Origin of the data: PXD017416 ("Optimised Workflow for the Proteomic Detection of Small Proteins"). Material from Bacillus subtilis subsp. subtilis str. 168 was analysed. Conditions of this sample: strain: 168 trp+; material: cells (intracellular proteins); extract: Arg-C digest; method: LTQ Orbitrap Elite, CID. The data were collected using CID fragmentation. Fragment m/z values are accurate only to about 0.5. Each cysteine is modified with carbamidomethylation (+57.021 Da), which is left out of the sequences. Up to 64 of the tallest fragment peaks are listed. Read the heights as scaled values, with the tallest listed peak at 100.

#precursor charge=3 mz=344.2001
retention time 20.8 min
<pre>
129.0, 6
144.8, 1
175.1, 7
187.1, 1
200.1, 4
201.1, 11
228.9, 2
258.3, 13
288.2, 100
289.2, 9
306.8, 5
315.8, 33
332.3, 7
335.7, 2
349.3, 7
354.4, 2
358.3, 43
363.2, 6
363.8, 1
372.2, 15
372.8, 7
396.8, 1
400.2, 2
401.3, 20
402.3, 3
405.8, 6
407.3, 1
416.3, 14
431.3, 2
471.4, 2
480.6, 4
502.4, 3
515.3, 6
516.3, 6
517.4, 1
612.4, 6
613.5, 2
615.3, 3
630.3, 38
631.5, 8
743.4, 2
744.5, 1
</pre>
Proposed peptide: ESGKDLLIR
Conf.: very likely
Also possible: SISLNRQGR (long shot)
Chemical formula: C44H79N13O15 | Matched intensity: 48% | Backbone bonds with an ion: 3 of 8
Annotation for the first candidate:
mz,ion
175.1,y1
288.2,y2
363.2,b7-H2O^2+
372.2,b7^2+
401.3,y3
630.3,b6
631.5,b6 13C
743.4,b7
744.5,b7 13C